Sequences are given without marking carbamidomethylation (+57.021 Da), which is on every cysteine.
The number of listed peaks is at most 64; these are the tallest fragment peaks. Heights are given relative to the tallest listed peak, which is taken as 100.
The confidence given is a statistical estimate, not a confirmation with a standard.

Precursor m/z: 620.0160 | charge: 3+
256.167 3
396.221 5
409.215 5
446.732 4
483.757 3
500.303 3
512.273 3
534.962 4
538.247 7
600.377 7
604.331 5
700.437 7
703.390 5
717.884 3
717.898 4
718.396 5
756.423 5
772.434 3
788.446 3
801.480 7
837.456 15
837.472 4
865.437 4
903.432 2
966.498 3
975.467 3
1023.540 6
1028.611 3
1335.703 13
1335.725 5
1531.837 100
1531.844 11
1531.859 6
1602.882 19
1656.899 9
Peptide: ALAAPVQALGHGGDALLGAR, 0.99
Mods: none
Theoretical neutral mass: 1857.0221 Da
Matched intensity: 69%
Bond coverage: 10 of 19
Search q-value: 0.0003
Observed mass: 1857.026 Da
Order not shown by the fragments: A1-L2, A8-L9, H11-G12, G13-D14, A15-R20
Peak identities: 600.377 is y6+ | 772.434 is y8+ | 966.498 is y10+ | 483.757 is y10++ | 1023.540 is y11+ | 512.273 is y11++ | 604.331 is y13++ | 1335.703 is y14+ | 717.898 is y15++ | 1531.837 is y16+ | 1602.882 is y17+ | 534.962 is y17+++ | 837.456 is y18++ | 256.167 is b3+ | 1656.899 is y18-NH3+ | 718.396 is y15++ M+1

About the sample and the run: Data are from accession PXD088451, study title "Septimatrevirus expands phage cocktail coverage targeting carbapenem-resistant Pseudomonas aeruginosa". Proteins extracted in SDT buffer at 95°C, FASP digestion with trypsin, peptides extracted with formic acid/acetonitrile into PEG-preloaded vials; nanoLC (RSLC, 2-column, 108 min) DDA on timsTOF HT. Cleavage enzyme: trypsin. Instrument: timsTOF HT.